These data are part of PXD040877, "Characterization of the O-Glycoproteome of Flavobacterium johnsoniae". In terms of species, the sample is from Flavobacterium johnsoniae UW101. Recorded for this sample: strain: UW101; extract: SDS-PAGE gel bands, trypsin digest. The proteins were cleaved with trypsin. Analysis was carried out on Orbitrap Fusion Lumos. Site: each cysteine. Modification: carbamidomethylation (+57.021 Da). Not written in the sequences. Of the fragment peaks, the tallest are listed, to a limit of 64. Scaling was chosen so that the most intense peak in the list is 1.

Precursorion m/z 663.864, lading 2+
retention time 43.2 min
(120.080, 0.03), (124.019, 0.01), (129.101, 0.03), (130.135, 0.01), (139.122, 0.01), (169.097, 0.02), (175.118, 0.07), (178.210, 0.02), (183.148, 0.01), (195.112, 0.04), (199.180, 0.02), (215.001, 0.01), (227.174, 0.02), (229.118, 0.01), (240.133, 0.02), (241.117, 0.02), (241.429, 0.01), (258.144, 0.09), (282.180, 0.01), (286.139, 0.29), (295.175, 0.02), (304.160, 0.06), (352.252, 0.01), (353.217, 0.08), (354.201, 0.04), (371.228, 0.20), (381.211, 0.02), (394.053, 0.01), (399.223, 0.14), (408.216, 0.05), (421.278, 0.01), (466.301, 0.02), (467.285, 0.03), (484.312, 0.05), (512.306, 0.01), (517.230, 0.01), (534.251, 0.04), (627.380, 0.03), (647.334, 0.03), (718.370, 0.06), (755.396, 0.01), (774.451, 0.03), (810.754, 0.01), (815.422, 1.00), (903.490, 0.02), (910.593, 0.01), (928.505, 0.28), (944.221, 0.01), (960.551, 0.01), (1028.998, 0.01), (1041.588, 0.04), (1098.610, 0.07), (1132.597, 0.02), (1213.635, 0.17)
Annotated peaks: [(175.118, "y1"), (304.160, "y2"), (534.251, "y4"), (647.334, "y5"), (718.370, "y6"), (815.422, "y7"), (408.216, "y7^2"), (928.505, "y8"), (1041.588, "y9"), (1098.610, "y10"), (1213.635, "y11"), (229.118, "b2"), (286.139, "b3"), (399.223, "b4"), (512.306, "b5"), (381.211, "b4-H2O"), (258.144, "a3"), (371.228, "a4"), (484.312, "a5"), (169.097, "internal PA"), (199.180, "internal IL-CO"), (227.174, "internal IL"), (282.180, "internal LPA")]
Putative peptide: IN[+0.9840]GILPAITEER (high, 99%)
Mods: deamidation on N2
Intensity explained: 81%
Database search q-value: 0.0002
Species: Flavobacterium johnsoniae
Order not fixed by the main ion series: T9-E10